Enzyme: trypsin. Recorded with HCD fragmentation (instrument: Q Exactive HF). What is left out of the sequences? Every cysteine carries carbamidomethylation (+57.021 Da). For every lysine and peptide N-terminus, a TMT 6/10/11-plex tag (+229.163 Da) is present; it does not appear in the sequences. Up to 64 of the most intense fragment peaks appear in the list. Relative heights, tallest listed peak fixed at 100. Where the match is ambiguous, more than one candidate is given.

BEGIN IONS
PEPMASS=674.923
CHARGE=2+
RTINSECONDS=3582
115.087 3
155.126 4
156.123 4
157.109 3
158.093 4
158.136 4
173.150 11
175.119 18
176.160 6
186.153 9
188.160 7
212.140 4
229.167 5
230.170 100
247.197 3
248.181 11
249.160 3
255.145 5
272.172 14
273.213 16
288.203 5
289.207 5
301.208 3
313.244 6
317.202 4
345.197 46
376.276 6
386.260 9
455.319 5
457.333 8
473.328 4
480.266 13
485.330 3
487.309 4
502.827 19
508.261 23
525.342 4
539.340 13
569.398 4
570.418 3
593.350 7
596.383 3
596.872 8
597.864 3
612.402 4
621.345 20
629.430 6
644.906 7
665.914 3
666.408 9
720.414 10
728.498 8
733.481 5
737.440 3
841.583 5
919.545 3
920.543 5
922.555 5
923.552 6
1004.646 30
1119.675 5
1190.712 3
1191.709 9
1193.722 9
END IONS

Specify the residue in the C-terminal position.
Arginine (R).

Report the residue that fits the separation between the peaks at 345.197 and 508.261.
The gap amounts to 163.064; the matching residue is tyrosine (Y) at residue mass 163.063.

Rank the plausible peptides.
DYIVKPR
Confidence in the match: confident, 99%

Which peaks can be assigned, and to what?
175.119: y1+ | 272.172: y2+ | 629.430: y3+ | 728.498: y4+ | 841.583: y5+ | 1004.646: y6+ | 502.827: y6++ | 345.197: b1+ | 508.261: b2+ | 621.345: b3+ | 720.414: b4+ | 539.340: b5++ | 157.109: y1-H2O+ | 158.093: y1-NH3+ | 255.145: y2-NH3+ | 612.402: y3-NH3+ | 317.202: a1+ | 480.266: a2+ | 593.350: a3+ | 665.914: prec-H2O++ | 666.408: prec-NH3++ | 455.319: int. KP | 457.333: int. VK | 570.418: int. IVK | 733.481: int. YIVK | 230.170: whole tag